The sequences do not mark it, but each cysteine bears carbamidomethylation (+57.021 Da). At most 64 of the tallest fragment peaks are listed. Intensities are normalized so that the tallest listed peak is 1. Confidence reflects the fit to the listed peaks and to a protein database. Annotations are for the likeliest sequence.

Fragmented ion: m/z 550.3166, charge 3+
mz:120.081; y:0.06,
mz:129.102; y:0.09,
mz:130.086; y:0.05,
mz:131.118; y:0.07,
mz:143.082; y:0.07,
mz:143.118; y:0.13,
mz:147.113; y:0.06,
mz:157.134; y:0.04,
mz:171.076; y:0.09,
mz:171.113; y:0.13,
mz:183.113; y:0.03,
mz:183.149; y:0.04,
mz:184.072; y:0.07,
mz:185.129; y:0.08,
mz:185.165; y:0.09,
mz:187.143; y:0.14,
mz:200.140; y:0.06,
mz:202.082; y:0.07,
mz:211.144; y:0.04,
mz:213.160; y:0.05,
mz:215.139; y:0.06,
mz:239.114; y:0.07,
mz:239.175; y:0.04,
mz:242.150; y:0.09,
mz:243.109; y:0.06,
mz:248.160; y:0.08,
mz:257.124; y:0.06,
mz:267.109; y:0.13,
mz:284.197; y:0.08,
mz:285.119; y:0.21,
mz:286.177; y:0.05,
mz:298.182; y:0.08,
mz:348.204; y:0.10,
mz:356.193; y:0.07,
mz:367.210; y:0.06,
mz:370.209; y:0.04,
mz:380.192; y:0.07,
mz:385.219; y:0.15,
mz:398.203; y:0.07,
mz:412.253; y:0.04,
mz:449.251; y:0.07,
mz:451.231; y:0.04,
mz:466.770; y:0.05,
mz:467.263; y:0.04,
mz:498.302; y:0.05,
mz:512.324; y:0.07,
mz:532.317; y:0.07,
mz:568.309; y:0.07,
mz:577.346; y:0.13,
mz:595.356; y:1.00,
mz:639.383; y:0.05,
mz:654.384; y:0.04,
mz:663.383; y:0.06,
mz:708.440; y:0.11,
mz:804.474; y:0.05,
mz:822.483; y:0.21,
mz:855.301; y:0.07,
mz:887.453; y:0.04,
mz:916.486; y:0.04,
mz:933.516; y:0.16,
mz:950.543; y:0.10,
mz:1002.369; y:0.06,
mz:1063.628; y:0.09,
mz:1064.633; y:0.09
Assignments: y1 147.113; y2 248.160; y3 385.219; y4 498.302; y5 595.356; y5^2+ 298.182; y6 708.440; y7 822.483; y8 950.543; y9 1063.628; y9^2+ 532.317; b3 202.082; y1-H2O 129.102; y1-NH3 130.086; y3-H2O 367.210; y5-H2O 577.346; y7-H2O 804.474; y8-NH3 933.516; y8-H2O^2+ 466.770; y8-NH3^2+ 467.263; b3-H2O 184.072; b4-H2O 285.119; b5-H2O 398.203; b7-H2O 568.309; AV-CO internal 143.118; IA-CO internal 157.134; AV internal 171.113; IP-CO internal 183.149; IA internal 185.129; VL-CO internal 185.165; TI-CO internal 187.143; IP internal 211.144; VL internal 213.160; TI internal 215.139; HT internal 239.114; LQ internal 242.150; QN internal 243.109; IAV internal 284.197; TIA internal 286.177; PLH internal 348.204; LQN internal 356.193; AVLQ internal 412.253; PLHT internal 449.251; y9 M+1 1064.633
Rank 1: GGSTIAVLQNIPLHTK
ID confidence: 99%
Modified residues: none
Calculated monoisotopic mass: 1647.9308 Da
Matched intensity: 80%
Bonds covered: 10 of 15
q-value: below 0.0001
Neutral mass: 1647.928 Da
Order not fixed by the main ion series: G1-S3, T4-V7

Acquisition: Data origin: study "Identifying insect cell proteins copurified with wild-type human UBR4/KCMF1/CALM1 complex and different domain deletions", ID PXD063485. This sample is of Trichoplusia ni origin. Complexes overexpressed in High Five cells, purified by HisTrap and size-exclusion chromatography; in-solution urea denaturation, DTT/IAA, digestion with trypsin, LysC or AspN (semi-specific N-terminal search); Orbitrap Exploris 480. Recorded for this sample: strain: High Five cells; material: purified recombinant human UBR4/KCMF1/CALM1 complex with copurified insect proteins; extract: HisTrap affinity and size-exclusion purification. Proteins were subjected to digestion with trypsin. Acquisition details: instrument Orbitrap Exploris 480, fragmentation HCD.